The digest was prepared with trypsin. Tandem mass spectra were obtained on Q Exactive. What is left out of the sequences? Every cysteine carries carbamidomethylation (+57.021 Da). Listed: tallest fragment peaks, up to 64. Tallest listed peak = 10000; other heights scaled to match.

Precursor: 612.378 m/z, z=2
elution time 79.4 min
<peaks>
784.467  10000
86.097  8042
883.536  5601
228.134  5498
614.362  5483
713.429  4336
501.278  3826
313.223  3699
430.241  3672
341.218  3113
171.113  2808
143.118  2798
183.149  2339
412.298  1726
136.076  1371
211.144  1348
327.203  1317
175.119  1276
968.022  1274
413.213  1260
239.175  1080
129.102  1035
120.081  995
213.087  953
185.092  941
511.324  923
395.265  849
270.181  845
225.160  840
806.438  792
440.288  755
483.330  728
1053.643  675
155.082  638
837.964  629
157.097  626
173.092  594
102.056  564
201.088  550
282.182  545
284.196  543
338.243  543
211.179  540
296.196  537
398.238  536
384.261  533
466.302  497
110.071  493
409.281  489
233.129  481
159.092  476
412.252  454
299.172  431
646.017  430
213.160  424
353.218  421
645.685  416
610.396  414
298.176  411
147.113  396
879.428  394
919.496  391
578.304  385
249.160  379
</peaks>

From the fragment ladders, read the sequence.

Precursor (2+) at m/z 612.378: neutral mass 1222.741 Da.

y series, reading in from the C-terminus, initial value water plus a proton (19.018):
y1 175.119: +156.101 = R
y(n) 430.241: +255.122 = a gap (residues unknown)
y(n) 501.278: +71.037 = A
y(n) 614.362: +113.084 = L/I
y(n) 713.429: +99.067 = V
y(n) 784.467: +71.038 = A
y(n) 883.536: +99.069 = V
y(n) 1053.643: +170.107 = a gap (could be A + V, or G + L/I, in either order)
MH+ exceeds the last y ion by 170.11, corresponding to a gap (could be A + V, or G + L/I, in either order)

For the b series, read from the N-terminus and start from a proton (1.007):
b2 171.113: +170.106 = a gap (could be A + V, or G + L/I, in either order)
b3 228.134: +57.021 = G
b4 341.218: +113.084 = L/I
b5 440.288: +99.070 = V
b6 511.324: +71.036 = A
b7 610.396: +99.072 = V

Together the steps give [gap 170.106]GLVAVLA[gap 255.122]R, with each open stretch written as its mass. I and L are not distinguished.

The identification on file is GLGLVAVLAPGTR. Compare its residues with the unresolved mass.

170.106 = GL (calculated 170.106)
255.122 = PGT (calculated 255.122)
Whole peptide: calculated 1222.740 Da, measured 1222.741.

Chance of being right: 99%
Interpreted peaks: L/I immonium (86.097); a2+ (143.118); int PG (155.082); b2+ (171.113); y1+ (175.119); int LV (213.160); b3+ (228.134); int GLV (270.181); int LAP (282.182); int LGL (284.196); y6-NH3++ (299.172); a4+ (313.223); b4+ (341.218); y4-NH3+ (413.213); y4+ (430.241); b5+ (440.288); a6+ (483.330); y5+ (501.278); b6+ (511.324); b7+ (610.396); y6+ (614.362); y7+ (713.429); y8+ (784.467); y9+ (883.536); y11+ (1053.643)